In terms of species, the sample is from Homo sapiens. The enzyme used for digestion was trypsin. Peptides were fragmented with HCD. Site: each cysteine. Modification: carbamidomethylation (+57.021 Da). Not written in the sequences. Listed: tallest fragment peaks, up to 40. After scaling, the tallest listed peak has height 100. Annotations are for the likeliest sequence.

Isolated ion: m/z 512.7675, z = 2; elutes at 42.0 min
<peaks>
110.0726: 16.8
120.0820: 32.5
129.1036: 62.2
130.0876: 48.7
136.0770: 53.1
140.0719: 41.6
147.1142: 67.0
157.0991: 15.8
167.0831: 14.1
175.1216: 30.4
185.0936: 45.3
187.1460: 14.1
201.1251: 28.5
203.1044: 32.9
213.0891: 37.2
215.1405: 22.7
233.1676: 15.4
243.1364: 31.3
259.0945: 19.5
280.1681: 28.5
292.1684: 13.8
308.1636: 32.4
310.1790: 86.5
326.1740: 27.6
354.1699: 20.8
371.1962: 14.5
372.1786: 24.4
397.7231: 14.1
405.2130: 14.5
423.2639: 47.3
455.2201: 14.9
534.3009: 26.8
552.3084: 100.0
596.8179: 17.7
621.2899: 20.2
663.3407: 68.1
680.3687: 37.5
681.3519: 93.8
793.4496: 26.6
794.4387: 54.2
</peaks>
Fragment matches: 147.1142 is y1+ +K; 310.1790 is y2+ +Y; 423.2639 is y3+ +L; 552.3084 is y4+ +E; 681.3519 is y5+ +Q[Deamidated]; 794.4387 is y6+ +L; 397.7231 is y6++; 129.1036 is y1-H2O+; 130.0876 is y1-NH3+; 292.1684 is y2-H2O+; 534.3009 is y4-H2O+; 663.3407 is y5-H2O+; 213.0891 is b2-H2O+; 326.1740 is b3-H2O+; 455.2201 is b4-H2O+; 203.1044 is a2+; 187.1460 is TL-CO internal; 215.1405 is TL internal; 243.1364 is LQ[Deamidated] internal; 259.0945 is Q[Deamidated]E internal; 354.1699 is LQ[Deamidated]E-H2O internal; 372.1786 is LQ[Deamidated]E internal; 136.0770 is Imm-Y
ID: ETLQ[Deamidated]ELYK
Confidence: 99%
Mods: deamidation on Q4; Precursor error: +7.8 ppm; Backbone bonds with an ion: 6 of 7; Source protein: RING-type E3 ubiquitin-protein ligase PPIL2 (PPIL2, Q13356); Residues: 206-213; Taxon: Homo sapiens; Order taken from the database: E1-T2